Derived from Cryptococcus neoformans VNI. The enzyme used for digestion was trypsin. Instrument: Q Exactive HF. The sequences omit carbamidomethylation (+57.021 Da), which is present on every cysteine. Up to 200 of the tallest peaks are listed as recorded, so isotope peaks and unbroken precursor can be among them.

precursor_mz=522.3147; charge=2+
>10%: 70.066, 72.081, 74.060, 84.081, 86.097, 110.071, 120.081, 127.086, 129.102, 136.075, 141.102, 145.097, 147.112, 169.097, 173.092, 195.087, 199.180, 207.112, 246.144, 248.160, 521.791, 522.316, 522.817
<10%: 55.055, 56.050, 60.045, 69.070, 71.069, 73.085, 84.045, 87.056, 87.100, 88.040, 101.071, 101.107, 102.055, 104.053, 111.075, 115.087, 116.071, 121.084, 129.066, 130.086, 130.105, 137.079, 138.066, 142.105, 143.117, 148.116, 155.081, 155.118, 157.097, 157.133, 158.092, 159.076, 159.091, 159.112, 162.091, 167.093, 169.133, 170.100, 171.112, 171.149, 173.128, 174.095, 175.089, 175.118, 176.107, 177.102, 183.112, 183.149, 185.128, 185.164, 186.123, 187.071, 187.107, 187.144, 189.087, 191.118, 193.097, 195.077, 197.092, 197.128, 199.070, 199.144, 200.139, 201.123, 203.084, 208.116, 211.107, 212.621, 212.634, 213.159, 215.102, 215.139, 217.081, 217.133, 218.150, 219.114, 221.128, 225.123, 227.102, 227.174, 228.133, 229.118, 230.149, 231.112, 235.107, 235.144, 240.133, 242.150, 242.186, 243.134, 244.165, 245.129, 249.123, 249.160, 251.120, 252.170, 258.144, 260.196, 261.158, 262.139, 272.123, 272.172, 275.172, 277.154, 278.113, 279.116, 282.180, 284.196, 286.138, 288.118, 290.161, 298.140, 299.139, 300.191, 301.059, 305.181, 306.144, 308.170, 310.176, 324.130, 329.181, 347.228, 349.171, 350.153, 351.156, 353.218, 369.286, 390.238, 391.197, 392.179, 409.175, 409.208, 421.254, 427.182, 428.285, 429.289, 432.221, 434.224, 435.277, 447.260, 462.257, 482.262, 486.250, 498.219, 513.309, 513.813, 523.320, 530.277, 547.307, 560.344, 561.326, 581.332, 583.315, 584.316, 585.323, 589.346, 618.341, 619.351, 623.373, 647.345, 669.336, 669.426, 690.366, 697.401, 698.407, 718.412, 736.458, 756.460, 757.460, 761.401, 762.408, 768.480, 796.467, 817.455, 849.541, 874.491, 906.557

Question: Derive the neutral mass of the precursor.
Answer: The value is 1042.615 Da, the product of (m/z − 1.00728) and 2.

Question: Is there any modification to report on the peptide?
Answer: Negative.

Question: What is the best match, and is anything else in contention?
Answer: HGILYLVTK
Probability: 0.99

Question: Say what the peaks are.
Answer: y1 (147.112), y2 (248.160), y3 (347.228), y5 (623.373), y6 (736.458), y7 (849.541), y8 (906.557), b2 (195.087), b3 (308.170), b4 (421.254), b5 (584.316), b6 (697.401), b7 (796.467), y1-H2O (129.102), y1-NH3 (130.086), y2-H2O (230.149), b3-H2O (290.161), a2 (167.093), prec-H2O(2+) (513.309), prec(2+) (522.316), int(GI-CO) (143.117), int(GI) (171.112), int(VT-CO) (173.128), int(VT-H2O) (183.112), int(LV-CO) (185.164), int(IL-CO) (199.180), int(VT) (201.123), int(LV) (213.159), int(IL) (227.174), int(LY-CO) (249.160), int(LY) (277.154), int(GIL) (284.196), int(ILY) (390.238), int(GILY) (447.260), immonium V (72.081), immonium T (74.060), immonium K-NH3 (84.081), immonium L/I (86.097), immonium K (101.107), immonium H (110.071), immonium Y (136.075), immonium V+i (73.085), immonium L/I+i (87.100), immonium H+i (111.075), y1-H2O+i (130.105), immonium Y+i (137.079), y1+i (148.116), prec-H2O(2+)+i (513.813), prec(2+)+i (522.817), prec(2+)+2i (523.320), b5+i (585.323), b6+i (698.407)